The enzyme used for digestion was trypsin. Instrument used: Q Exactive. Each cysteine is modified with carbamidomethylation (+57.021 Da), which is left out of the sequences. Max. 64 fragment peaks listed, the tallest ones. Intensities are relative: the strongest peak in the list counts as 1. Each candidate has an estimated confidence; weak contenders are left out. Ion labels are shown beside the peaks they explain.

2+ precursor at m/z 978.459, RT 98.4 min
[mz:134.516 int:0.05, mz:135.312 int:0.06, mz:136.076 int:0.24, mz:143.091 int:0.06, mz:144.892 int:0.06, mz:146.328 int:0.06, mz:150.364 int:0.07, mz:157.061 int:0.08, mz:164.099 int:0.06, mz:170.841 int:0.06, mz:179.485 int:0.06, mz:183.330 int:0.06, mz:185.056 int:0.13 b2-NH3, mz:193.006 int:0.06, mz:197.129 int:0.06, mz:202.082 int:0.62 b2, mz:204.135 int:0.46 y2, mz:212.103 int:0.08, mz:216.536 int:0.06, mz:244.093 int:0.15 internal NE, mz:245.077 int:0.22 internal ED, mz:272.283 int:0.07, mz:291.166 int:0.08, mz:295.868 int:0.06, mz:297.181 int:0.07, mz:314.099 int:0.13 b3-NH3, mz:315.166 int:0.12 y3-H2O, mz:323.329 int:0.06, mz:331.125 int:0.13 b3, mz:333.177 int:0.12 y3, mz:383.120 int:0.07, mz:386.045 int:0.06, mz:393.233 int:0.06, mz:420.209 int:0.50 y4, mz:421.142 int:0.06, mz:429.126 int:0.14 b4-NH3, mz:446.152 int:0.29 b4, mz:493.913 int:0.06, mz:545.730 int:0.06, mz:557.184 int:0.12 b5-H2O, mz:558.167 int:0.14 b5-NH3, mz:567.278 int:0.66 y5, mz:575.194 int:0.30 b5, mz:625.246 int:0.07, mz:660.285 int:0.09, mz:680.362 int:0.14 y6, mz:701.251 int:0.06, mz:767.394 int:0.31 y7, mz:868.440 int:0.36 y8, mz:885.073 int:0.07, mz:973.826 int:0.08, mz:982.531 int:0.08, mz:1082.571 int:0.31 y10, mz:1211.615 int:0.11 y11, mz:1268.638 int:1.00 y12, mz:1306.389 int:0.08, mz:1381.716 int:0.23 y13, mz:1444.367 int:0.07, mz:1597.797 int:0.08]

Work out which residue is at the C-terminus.
K = lysine.

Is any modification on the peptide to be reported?
Negative.

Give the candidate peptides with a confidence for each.
1. SNEDEIGETLTSIFSEGK [firm]

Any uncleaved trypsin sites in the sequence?
No missed cleavages.

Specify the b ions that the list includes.
b2, b3, b4 and b5.